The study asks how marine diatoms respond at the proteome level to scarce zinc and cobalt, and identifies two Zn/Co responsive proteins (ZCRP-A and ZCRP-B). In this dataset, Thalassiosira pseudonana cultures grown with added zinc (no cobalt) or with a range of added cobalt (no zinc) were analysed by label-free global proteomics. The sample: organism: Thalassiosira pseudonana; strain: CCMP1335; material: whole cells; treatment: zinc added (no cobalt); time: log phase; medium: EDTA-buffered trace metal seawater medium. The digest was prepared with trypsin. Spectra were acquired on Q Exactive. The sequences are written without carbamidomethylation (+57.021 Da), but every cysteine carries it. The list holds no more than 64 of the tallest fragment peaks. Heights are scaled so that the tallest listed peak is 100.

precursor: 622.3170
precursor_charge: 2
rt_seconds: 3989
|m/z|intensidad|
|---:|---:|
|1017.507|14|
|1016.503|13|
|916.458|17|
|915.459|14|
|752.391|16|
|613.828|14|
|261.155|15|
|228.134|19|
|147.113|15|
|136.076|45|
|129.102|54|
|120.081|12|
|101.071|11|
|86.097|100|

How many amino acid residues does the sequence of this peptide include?
It contains 10 residues.

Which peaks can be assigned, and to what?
[(147.113, "y1 +K"), (261.155, "y2 +N"), (752.391, "y6"), (915.459, "y7 +Y"), (1016.503, "y8 +T"), (228.134, "b2 +IN"), (129.102, "y1-H2O"), (86.097, "imm(L/I)"), (101.071, "imm(Q)"), (136.076, "imm(Y)"), (1017.507, "y8 isotope")]

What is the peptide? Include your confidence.
INTYYQTVNK (confident)